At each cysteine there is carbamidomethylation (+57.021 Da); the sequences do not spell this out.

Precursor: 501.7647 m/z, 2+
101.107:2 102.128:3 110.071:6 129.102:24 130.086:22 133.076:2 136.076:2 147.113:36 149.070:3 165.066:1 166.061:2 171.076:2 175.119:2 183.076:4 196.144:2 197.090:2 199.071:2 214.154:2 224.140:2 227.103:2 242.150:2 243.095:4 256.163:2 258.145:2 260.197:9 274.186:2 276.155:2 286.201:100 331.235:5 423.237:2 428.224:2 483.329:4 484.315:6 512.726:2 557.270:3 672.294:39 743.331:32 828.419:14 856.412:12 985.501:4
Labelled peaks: y1 +K = 147.113, y2 +I = 260.197, y3 +A = 331.235, b4 = 428.224, b5 +E = 557.270, b6 +D = 672.294, b7 +A = 743.331, b8 +I = 856.412, y1-H2O = 129.102, y1-NH3 = 130.086, y8-H2O = 828.419, K immonium = 101.107
Rank 1: RAEAEDAIK
Match confidence: very strong, 99%
Molecular formula: C41H71N13O16
Calculated mass: 1001.5142 Da
Precursor error: +0.7 ppm
Share of listed intensity explained: 54%
Bonds covered: 5 of 8
Source protein: ELAV-like protein 1a isoform X1 (elavl1a, A0AC58GEJ1)
Observed mass: 1001.515 Da
Order taken from the database: R1-A4

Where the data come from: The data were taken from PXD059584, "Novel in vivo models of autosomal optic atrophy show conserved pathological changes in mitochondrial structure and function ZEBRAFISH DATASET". The biological source of the sample is Danio rerio. The study tests how loss of Opa1, the gene behind autosomal optic atrophy, affects mitochondrial proteins in vivo, using zebrafish opa1 crispant larvae. Heads of opa1 crispant and buffer-injected control larvae at about 123 hours post fertilisation were compared by label-free proteomics. Sample details: material: larval heads. Digestion protease: trypsin. Run on Q Exactive. The software merged each recognised isotope cluster into one peak at charge 1.